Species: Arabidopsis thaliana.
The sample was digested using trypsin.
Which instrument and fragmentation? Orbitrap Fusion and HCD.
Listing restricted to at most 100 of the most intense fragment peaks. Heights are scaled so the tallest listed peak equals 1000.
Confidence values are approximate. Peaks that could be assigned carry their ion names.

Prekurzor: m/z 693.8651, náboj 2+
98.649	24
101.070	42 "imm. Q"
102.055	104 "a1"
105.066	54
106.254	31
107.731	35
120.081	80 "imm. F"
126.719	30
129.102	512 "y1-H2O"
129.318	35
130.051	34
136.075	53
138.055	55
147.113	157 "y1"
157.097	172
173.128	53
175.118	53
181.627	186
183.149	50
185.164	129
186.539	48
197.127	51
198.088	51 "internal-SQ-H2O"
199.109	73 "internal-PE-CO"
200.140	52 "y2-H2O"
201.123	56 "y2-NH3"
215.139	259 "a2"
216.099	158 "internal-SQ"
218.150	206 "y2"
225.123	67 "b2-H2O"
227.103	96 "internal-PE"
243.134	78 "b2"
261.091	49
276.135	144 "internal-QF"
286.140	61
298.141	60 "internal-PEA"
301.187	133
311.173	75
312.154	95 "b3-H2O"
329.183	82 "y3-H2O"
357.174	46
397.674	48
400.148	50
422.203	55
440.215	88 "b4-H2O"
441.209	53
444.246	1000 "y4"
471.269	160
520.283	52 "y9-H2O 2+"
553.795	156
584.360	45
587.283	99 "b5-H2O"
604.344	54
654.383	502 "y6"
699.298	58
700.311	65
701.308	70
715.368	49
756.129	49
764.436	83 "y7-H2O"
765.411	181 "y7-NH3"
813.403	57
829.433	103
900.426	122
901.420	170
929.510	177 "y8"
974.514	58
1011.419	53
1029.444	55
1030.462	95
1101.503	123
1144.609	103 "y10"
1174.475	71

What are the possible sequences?
ELSQFQPIPEAK
Chance of being right: 0.99

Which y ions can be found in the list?
y1, y2, y4, y6, y8 and y10.